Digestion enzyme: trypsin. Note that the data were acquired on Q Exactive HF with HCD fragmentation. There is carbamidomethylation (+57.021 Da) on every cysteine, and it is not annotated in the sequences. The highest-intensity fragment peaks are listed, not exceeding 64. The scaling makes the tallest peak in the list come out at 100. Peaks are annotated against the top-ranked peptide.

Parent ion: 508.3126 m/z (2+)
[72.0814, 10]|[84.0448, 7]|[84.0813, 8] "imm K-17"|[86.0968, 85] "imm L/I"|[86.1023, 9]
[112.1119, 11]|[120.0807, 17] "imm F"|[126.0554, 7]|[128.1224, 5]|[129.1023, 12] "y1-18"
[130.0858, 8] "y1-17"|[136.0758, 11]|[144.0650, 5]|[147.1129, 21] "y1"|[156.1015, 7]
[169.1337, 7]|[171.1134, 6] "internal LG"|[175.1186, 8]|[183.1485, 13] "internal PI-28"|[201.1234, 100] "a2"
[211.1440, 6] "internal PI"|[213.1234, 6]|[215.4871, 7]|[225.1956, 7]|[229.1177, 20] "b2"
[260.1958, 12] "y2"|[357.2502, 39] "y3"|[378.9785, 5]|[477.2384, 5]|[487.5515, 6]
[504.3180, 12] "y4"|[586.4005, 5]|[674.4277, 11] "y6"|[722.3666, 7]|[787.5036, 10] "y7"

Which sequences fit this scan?
DILGIFPIK
P(correct): 99%
Other contenders: nothing close